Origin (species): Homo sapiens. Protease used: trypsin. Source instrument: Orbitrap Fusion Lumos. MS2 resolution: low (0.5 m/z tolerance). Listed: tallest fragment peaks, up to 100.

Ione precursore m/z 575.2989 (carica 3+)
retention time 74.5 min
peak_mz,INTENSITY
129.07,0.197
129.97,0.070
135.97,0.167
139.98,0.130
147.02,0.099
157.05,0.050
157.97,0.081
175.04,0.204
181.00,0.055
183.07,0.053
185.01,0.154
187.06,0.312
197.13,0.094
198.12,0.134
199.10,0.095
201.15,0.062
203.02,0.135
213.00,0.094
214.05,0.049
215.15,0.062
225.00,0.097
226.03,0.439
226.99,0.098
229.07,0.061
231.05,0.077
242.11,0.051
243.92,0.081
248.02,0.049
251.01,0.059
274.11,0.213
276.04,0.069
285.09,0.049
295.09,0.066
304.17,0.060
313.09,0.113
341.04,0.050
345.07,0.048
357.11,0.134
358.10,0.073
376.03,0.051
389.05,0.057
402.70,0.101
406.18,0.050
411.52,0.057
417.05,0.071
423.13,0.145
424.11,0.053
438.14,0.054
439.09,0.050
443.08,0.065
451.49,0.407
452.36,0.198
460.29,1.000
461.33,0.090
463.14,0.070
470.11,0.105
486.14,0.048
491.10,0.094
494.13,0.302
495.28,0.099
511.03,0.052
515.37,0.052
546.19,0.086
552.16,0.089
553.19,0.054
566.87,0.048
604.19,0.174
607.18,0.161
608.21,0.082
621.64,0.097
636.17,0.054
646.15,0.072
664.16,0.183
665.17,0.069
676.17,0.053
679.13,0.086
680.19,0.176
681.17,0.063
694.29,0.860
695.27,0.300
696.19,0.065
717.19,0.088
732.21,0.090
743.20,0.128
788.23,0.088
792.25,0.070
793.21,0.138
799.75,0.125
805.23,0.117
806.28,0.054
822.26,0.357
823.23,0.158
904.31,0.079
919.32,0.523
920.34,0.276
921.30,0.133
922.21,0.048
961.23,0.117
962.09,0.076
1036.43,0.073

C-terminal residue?
Residue: lysine (K).

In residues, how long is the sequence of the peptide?
Its length is 16 residues.

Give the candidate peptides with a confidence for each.
1. GSFPAMITPAYQNAKK, almost certain, 99%

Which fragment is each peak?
{"129.07": "y_1-H2O", "135.97": "immonium Y", "147.02": "y_1", "274.11": "b_3-H2O", "389.05": "b_4", "451.49": "b_9^2+", "460.29": "y_4 or y_8^2+", "717.19": "y_13^2+", "805.23": "b_8", "806.28": "b_8 isotope", "822.26": "y_7", "823.23": "y_7 isotope", "919.32": "y_8", "920.34": "y_8 isotope"}

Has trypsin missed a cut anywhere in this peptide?
Count: 1. Location: after K15.